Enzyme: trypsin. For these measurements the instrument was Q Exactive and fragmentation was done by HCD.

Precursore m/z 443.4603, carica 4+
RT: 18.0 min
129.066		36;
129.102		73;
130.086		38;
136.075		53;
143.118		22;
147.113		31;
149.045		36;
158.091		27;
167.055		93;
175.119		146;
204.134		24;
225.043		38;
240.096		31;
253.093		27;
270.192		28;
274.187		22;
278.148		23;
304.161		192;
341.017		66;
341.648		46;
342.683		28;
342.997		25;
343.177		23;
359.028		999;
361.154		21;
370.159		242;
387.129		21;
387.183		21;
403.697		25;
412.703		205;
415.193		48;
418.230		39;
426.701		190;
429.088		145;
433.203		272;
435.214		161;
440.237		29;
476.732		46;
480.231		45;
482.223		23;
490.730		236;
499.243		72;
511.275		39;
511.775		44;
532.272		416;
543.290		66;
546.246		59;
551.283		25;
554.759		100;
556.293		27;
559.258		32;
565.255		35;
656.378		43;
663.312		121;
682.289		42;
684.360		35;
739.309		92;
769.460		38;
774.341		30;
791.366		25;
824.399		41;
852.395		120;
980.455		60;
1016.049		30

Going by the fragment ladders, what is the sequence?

Precursor m/z 443.4603 at 4+ works out to 1769.812 Da neutral mass.

y series read C-terminus first; origin at water plus a proton (19.018):
y1 175.119: +156.101 = R
y2 304.161: +129.042 = E
y3 433.203: +129.042 = E
y4 532.272: +99.069 = V
y5 663.312: +131.040 = M
y6 791.366: +128.054 = Q
What is left from the last y ion to MH+: 979.45 = unidentified residues

The b series goes from the N-terminus, and its starting value is a proton (1.007):
b? 480.231: +479.224 = unidentified residues
b? 682.289: +202.058 = a mass that would fit A + M, or C + V, or D + S
b? 739.309: +57.020 = G
b? 852.395: +113.086 = L/I
b? 980.455: +128.060 = Q

So far the sequence reads [gap 479.224][gap 202.058]GLQQMVEER, with masses in place of the unread parts. Mass does not tell L from I, so L stands for either.

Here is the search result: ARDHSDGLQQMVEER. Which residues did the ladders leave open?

ARDH accounts for the 479.224 gap (calc. 479.224).
SD accounts for the 202.058 gap (calc. 202.059).
The peptide's calculated mass is 1769.811 Da.

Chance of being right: 99%
Marked peaks: 158.091 -> y1-NH3 | 175.119 -> y1 | 253.093 -> int. DH | 304.161 -> y2 | 341.648 -> b6(2+) | 361.154 -> b7-H2O(2+) | 370.159 -> b7(2+) | 387.183 -> y6-H2O(2+) | 415.193 -> y3-H2O | 426.701 -> b8(2+) | 433.203 -> y3 | 480.231 -> b4 | 490.730 -> b9(2+) | 532.272 -> y4 | 546.246 -> b10-NH3(2+) | 554.759 -> b10(2+) | 663.312 -> y5 | 682.289 -> b6 | 739.309 -> b7 | 774.341 -> y6-NH3 | 791.366 -> y6 | 824.399 -> a8 | 852.395 -> b8 | 980.455 -> b9